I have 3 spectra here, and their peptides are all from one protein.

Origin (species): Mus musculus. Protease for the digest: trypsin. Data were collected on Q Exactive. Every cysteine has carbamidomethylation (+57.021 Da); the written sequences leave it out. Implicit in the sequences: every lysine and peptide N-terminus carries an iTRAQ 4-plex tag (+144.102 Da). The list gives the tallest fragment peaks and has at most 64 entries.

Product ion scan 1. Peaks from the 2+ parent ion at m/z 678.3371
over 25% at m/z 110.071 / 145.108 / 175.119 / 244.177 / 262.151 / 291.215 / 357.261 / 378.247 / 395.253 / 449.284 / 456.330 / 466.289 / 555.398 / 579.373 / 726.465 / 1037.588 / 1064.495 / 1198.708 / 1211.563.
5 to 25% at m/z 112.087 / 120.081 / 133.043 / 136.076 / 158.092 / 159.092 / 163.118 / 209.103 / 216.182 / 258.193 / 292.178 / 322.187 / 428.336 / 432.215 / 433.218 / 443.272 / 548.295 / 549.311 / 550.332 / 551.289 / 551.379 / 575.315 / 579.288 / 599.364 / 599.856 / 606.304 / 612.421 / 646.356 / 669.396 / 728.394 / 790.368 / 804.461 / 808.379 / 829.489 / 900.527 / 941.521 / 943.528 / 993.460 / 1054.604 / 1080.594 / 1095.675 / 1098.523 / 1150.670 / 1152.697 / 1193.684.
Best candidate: FAGQMAALCSR (very high)
Identified fragments: 112.087: Imm-R-17, 120.081: Imm-F, 133.043: Imm-C(cam), 145.108: intact tag, 158.092: y1-17, 175.119: y1, 262.151: y2, 292.178: b1, 548.295: b4, 606.304: y5, 790.368: y7-18, 808.379: y7, 993.460: y9, 1064.495: y10

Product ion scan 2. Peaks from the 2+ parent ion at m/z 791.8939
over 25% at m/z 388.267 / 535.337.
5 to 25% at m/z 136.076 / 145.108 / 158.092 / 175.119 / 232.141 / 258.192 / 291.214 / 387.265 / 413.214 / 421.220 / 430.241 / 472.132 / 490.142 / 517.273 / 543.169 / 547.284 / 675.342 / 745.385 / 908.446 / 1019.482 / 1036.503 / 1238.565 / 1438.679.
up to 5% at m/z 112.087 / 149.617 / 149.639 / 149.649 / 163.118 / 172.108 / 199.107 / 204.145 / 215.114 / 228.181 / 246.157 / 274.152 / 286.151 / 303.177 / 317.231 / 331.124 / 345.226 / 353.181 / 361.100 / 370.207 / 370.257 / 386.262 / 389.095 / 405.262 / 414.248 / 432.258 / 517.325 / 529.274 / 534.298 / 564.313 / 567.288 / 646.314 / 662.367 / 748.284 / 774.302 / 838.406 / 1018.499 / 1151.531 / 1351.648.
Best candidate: SISDQYVESPTGR (very high)
Identified fragments: 112.087: Imm-R-17, 136.076: Imm-Y, 145.108: intact tag, 158.092: y1-17, 175.119: y1, 204.145: a1, 215.114: y2-17, 232.141: b1, 317.231: a2, 331.124: internal SDQ, 345.226: b2, 413.214: y4-17, 414.248: b3-18, 430.241: y4, 432.258: b3, 517.273: y5, 529.274: b4-18, 547.284: b4, 646.314: y6, 675.342: b5, 745.385: y7, 838.406: b6, 908.446: y8, 1018.499: y9-18, 1019.482: y9-17, 1036.503: y9, 1151.531: y10, 1238.565: y11, 1351.648: b11

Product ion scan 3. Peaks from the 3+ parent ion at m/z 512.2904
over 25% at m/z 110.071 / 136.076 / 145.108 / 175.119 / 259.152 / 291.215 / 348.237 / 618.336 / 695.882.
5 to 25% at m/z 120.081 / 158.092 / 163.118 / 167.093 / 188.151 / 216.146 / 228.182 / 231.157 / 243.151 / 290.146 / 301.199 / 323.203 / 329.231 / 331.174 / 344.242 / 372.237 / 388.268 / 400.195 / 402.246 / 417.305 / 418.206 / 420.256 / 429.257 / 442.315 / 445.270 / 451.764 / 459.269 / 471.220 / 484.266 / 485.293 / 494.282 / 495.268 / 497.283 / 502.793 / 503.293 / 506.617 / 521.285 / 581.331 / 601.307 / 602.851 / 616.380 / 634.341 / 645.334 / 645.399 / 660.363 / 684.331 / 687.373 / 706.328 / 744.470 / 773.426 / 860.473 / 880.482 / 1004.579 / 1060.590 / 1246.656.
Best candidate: ADSINKPFAQR (very high)
Identified fragments: 120.081: Imm-F, 145.108: intact tag, 158.092: y1-17, 175.119: y1, 188.151: a1, 216.146: b1, 331.174: b2, 400.195: b3-18, 418.206: b3, 459.269: b6(2+), 494.282: y7-17(2+), 502.793: y7(2+), 503.293: y7(2+) isotope, 506.617: p-17(3+), 521.285: y4, 581.331: b8(2+), 601.307: y5-17, 602.851: y9(2+), 618.336: y5, 645.334: b5, 660.363: y10(2+), 1004.579: y7

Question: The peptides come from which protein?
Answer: Sphingomyelin phosphodiesterase 4 (Smpd4, Q6ZPR5).

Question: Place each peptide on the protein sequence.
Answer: ADSINKPFAQR (18-28), SISDQYVESPTGR (566-578), FAGQMAALCSR (715-725).

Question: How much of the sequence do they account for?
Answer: The covered part amounts to 35 of 823 residues (4%).